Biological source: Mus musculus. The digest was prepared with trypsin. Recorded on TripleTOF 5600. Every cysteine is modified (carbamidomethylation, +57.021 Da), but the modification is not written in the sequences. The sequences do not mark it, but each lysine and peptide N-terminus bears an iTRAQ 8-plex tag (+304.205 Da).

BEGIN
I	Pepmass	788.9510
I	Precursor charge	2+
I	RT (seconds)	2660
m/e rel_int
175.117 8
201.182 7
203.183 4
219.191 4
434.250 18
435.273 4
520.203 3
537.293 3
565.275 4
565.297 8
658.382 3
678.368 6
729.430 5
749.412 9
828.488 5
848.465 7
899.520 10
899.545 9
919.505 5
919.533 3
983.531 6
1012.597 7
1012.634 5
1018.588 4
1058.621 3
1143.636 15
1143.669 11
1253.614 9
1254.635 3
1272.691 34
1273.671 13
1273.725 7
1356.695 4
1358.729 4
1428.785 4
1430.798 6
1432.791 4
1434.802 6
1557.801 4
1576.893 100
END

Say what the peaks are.
ion	m/z
y1 +R	175.117
y6	658.382
y7 +A	729.430
y8 +V	828.488
y9 +A	899.520
y10 +L	1012.597
y11 +M	1143.669
b1 +E	434.250
b2 +M	565.297
b3 +L	678.368
b4 +A	749.412
b5 +V	848.465
b6 +A	919.533
b7 +V	1018.588
b10 +LAA	1273.725
a2	537.293
parent	1576.893

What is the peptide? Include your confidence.
1. EMLAVAVLAAER (prob. 99%)

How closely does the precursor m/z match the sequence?
The calculated m/z equals 788.9553; accordingly, the error equals -5.5 ppm.